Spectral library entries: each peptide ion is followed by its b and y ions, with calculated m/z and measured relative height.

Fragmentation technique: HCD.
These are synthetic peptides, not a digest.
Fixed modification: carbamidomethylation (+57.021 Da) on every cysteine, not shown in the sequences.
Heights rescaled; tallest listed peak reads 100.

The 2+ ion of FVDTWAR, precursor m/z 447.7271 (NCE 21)
{175.119, 7} y(1)
{246.156, 4} y(2)
{247.144, 27} b(2)
{362.171, 5} b(3)
{432.235, 4} y(3)
{463.219, 3} b(4)
{533.283, 10} y(4)
{648.310, 100} y(5)
{649.298, 42} b(5)
{747.378, 14} y(6)

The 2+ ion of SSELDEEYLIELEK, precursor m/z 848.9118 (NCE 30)
{147.113, 30} y(1)
{175.071, 28} b(2)
{276.155, 23} y(2)
{304.114, 86} b(3)
{389.239, 42} y(3)
{417.198, 15} b(4)
{518.282, 86} y(4)
{532.225, 15} b(5)
{631.366, 56} y(5)
{744.450, 46} y(6)
{907.513, 66} y(7)
{1036.556, 55} y(8)
{1066.458, 7} b(9)
{1165.599, 48} y(9)
{1280.626, 100} y(10)
{1393.710, 41} y(11)

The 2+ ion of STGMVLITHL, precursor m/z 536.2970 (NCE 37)
{132.102, 4} y(1)
{189.087, 26} b(2)
{246.108, 40} b(3)
{269.161, 100} y(2)
{370.208, 73} y(3)
{377.149, 7} b(4)
{483.293, 22} y(4)
{596.377, 39} y(5)
{695.445, 19} y(6)
{826.486, 5} y(7)
{883.507, 15} y(8)

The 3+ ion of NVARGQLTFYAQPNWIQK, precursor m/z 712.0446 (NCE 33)
{147.113, 22} y(1)
{214.119, 10} b(2)
{221.132, 3} b(4)^2+
{275.171, 13} y(2)
{388.255, 13} y(3)
{393.219, 14} y(6)^2+
{420.738, 10} b(8)^2+
{441.257, 3} b(4)
{626.337, 6} b(6)
{688.378, 12} y(5)
{739.421, 13} b(7)
{785.430, 100} y(6)
{840.469, 31} b(8)
{984.526, 27} y(8)
{987.537, 58} b(9)
{1147.589, 12} y(9)
{1150.600, 5} b(10)
{1221.637, 18} b(11)
{1349.696, 5} b(12)

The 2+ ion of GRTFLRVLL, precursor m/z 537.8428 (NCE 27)
{132.102, 42} y(1)
{214.130, 44} b(2)
{245.186, 39} y(2)
{366.219, 60} b(6)^2+
{415.753, 29} b(7)^2+
{472.295, 100} b(8)^2+
{500.355, 15} y(4)
{575.330, 10} b(5)
{613.440, 20} y(5)
{760.508, 32} y(6)
{861.556, 94} y(7)

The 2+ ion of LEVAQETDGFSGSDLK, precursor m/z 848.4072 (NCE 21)
{147.113, 25} y(1)
{243.134, 100} b(2)
{260.197, 16} y(2)
{342.202, 64} b(3)
{375.224, 9} y(3)
{413.239, 37} b(4)
{519.277, 18} y(5)
{541.298, 28} b(5)
{606.309, 35} y(6)
{642.291, 12} y(12)^2+
{670.341, 23} b(6)
{677.810, 13} y(13)^2+
{727.344, 42} y(14)^2+
{753.378, 10} y(7)
{771.388, 12} b(7)
{810.399, 21} y(8)
{886.415, 14} b(8)
{925.426, 21} y(9)
{943.437, 8} b(9)
{1026.474, 64} y(10)
{1090.505, 8} b(10)
{1155.516, 61} y(11)
{1283.575, 43} y(12)
{1354.612, 38} y(13)
{1453.681, 15} y(14)

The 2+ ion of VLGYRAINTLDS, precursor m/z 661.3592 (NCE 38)
{106.050, 38} y(1)
{213.160, 74} b(2)
{221.077, 81} y(2)
{270.181, 16} b(3)
{334.161, 3} y(3)
{445.241, 5} y(8)^2+
{494.782, 4} b(9)^2+
{589.346, 31} b(5)
{660.383, 31} b(6)
{773.467, 42} b(7)
{887.510, 100} b(8)
{889.474, 30} y(8)
{988.557, 94} b(9)
{1052.537, 6} y(9)
{1101.641, 16} b(10)
{1109.559, 60} y(10)
{1216.668, 9} b(11)
{1222.643, 12} y(11)

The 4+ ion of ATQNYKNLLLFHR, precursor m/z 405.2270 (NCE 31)
{156.593, 3} y(2)^2+
{173.092, 9} b(2)
{175.119, 33} y(1)
{230.127, 3} y(3)^2+
{286.669, 8} y(4)^2+
{312.178, 30} y(2)
{343.211, 4} y(5)^2+
{399.753, 1} y(6)^2+
{410.701, 1} b(7)^2+
{459.246, 80} y(3)
{520.822, 5} y(8)^2+
{572.330, 100} y(4)
{578.257, 1} b(5)
{602.353, 3} y(9)^2+
{659.375, 7} y(10)^2+
{685.414, 28} y(5)
{798.498, 9} y(6)
{820.395, 5} b(7)
{912.541, 11} y(7)
{933.479, 3} b(8)
{1040.636, 4} y(8)

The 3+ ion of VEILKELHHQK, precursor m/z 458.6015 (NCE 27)
{147.113, 3} y(1)
{206.619, 1} y(3)^2+
{229.118, 35} b(2)
{275.148, 1} y(4)^2+
{275.171, 4} y(2)
{331.690, 6} y(5)^2+
{342.202, 4} b(3)
{396.212, 2} y(6)^2+
{412.230, 11} y(3)
{455.286, 1} b(4)
{460.259, 21} y(7)^2+
{481.787, 1} b(8)^2+
{516.801, 33} y(8)^2+
{549.289, 8} y(4)
{573.343, 100} y(9)^2+
{614.346, 2} b(10)^2+
{637.864, 74} y(10)^2+
{662.373, 5} y(5)
{712.424, 3} b(6)
{791.416, 10} y(6)
{825.508, 1} b(7)
{919.511, 8} y(7)
{962.567, 2} b(8)
{1032.595, 2} y(8)